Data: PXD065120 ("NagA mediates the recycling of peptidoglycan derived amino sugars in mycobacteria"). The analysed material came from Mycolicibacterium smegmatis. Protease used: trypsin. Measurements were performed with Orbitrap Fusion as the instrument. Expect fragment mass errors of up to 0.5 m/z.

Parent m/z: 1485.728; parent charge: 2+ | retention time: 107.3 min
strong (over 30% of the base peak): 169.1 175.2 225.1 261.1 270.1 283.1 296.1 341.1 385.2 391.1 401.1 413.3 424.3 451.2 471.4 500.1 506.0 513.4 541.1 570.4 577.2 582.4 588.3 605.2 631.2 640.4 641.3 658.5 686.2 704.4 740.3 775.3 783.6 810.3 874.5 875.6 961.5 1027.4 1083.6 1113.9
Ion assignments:
y1 +R: 175.2
y5: 641.3
y6 +V: 740.3
y11: 1083.6
b4: 391.1
b6 +DV: 605.2
b7 +V: 704.4
b9 +VA: 874.5
b7-H2O: 686.2
Hits:
  DM[Oxidation]GADVVVAWPTAQIAVM[Oxidation]GASGAVGFVYR - high
Modifications: oxidation on M2 and oxidation on M18
Elemental formula: C132H204N34O40S2
Share of listed intensity explained: 34%
Bonds covered: 8 of 28
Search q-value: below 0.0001
Taxon: Mycolicibacterium smegmatis
Neutral mass: 2969.441 Da
Order taken from the database: D1-A4, D5-V6, V8-A9, W10-M18, G19-A23, G25-Y28